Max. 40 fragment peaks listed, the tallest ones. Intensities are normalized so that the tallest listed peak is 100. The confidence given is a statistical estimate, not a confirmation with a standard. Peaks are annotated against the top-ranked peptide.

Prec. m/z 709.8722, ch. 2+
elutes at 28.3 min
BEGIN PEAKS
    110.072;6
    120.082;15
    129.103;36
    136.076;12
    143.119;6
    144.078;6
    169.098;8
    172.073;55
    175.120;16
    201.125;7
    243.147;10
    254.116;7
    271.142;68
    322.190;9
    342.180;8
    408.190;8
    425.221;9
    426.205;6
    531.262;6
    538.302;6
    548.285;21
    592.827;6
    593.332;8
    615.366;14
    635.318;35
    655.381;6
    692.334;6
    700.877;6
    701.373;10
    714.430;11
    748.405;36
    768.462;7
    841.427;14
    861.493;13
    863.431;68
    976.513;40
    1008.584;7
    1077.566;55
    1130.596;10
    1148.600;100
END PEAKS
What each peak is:
- y1, 175.120
- y2, 322.190
- y4, 548.285
- y5, 635.318
- y6, 748.405
- y7, 863.431
- y8, 976.513
- y9, 1077.566
- y10, 1148.600
- b2, 172.073
- b3, 271.142
- b4, 342.180
- y4-NH3, 531.262
- y10-H2O, 1130.596
- b3-NH3, 254.116
- b5-H2O, 425.221
- b5-NH3, 426.205
- b6-H2O, 538.302
- a2, 144.078
- a3, 243.147
- internal LS, 201.125
- imm F, 120.082
Match: NGVATIDLSPEFR [very high, 99%]
Molecular formula: C62H99N17O21 | Calculated monoisotopic mass: 1417.7201 Da | Error: +6.8 ppm | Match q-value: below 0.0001 | From protein: Sporulation and spore germination (DEACI_1291, A0A8S0Y0U3) | Protein's organism: Acididesulfobacillus acetoxydans | Observed mass: 1417.730 Da
Apparently also in the isolation window: LGDKIQLVGDDLFVTNPKR/3 at m/z 710.07, with y5 615.366, b6 655.381, y6 714.430, b7 768.462

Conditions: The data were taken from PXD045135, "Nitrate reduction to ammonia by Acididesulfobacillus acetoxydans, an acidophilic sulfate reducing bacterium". The sample material stems from Acididesulfobacillus acetoxydans. Digestion: trypsin. MS instrument: Orbitrap Exploris 480 | fragmentation: HCD.